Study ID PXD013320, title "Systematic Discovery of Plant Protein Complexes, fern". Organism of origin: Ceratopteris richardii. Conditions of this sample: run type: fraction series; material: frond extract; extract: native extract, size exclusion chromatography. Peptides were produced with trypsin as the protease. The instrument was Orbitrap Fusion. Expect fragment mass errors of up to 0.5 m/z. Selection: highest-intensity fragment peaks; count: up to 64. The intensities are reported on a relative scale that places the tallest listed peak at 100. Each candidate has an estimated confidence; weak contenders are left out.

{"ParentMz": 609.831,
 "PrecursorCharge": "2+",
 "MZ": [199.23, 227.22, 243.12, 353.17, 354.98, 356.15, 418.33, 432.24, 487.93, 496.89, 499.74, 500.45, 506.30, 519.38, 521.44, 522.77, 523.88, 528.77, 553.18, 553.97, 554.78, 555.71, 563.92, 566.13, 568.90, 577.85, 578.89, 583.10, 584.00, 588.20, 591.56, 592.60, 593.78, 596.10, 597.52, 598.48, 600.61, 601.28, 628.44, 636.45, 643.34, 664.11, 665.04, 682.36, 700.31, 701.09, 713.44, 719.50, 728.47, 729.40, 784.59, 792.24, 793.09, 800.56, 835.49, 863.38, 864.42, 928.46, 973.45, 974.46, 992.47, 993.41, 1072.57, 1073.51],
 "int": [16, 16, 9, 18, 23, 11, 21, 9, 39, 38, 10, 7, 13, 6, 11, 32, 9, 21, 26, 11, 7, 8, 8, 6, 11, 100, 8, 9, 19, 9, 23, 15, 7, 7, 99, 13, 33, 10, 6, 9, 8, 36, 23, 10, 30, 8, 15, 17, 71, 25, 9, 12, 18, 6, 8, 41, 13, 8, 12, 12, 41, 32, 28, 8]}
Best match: LLEYGHM(+15.99)LVK [confident, 99%]
PTMs: oxidation on M7
Chemical formula: C56H91N13O15S
Calculated mass: 1217.6478 Da
Bond coverage: 7 of 9
Precursor neutral mass: 1217.647 Da
Residues the ladder does not order: M7-L8
Fragment ions: 199.23 (a2), 227.22 (b2), 356.15 (b3), 432.24 (y7 2+), 496.89 (y8 2+), 506.30 (y4), 519.38 (b4), 600.61 (p-H2O 2+), 643.34 (y5), 700.31 (y6), 713.44 (b6), 863.38 (y7), 864.42 (y7 isotope), 973.45 (b8), 974.46 (y8-H2O), 992.47 (y8), 993.41 (y8 isotope), 1072.57 (b9), 1073.51 (b9 isotope)